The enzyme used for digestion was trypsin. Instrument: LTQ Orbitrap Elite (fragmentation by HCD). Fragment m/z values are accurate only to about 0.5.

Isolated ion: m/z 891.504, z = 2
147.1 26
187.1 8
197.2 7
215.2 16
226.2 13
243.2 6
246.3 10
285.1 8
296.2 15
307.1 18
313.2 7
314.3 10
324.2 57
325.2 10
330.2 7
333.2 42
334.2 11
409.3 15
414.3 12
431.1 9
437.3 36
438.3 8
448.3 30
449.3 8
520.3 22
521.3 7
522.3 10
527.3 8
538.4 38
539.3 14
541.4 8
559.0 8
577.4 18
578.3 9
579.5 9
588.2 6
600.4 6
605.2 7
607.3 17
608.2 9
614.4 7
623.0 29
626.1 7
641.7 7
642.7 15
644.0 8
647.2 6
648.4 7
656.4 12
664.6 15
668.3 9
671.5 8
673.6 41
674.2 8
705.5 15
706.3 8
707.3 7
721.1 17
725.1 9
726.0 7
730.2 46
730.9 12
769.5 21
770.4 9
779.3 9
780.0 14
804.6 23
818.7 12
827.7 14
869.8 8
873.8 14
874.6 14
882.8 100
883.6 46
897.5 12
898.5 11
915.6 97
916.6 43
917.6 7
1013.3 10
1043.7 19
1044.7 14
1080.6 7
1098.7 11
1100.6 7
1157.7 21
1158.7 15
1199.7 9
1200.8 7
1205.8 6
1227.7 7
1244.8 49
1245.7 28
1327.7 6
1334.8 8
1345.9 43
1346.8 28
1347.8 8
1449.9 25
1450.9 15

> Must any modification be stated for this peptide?
Yes. To report: cyclisation to pyroglutamate on the N-terminus.

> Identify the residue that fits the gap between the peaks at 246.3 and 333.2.
The separation is 86.9, consistent with serine (S) at residue mass 87.0.

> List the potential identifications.
1. [-17.0265]-QIVLTSNKPLKEDSVK	confident

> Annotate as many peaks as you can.
147.1 (y1), 197.2 (a2), 246.3 (y2), 296.2 (a3), 324.2 (b3), 333.2 (y3), 409.3 (a4), 437.3 (b4), 438.3 (b4 13C), 448.3 (y4), 449.3 (y4 13C), 520.3 (b5-H2O), 522.3 (y9++), 538.4 (b5), 539.3 (b5 13C), 577.4 (y5), 578.3 (y5 13C), 607.3 (b6-H2O), 608.2 (b6-H2O 13C), 623.0 (y11++), 673.6 (y12++), 705.5 (y6), 706.3 (y6 13C), 730.2 (y13++), 818.7 (b15++ or y7), 882.8 (parent-H2O++), 897.5 (y8-H2O), 915.6 (y8), 916.6 (y8 13C), 1043.7 (y9), 1044.7 (y9 13C), 1157.7 (y10), 1158.7 (y10 13C), 1205.8 (b11), 1227.7 (y11-NH3), 1244.8 (y11), 1245.7 (y11 13C), 1327.7 (y12-H2O), 1334.8 (b12), 1345.9 (y12), 1346.8 (y12 13C), 1449.9 (b13), 1450.9 (b13 13C)

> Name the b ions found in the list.
b3, b4, b5, b11, b12 and b13.

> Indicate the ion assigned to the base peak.
m/z 882.8 is parent-H2O++: the whole peptide after loss of water.

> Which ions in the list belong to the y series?
y1, y2, y3, y4, y5, y6, y8, y9, y10, y11, y12 and y13.

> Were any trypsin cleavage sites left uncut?
It contains 1, located after K11.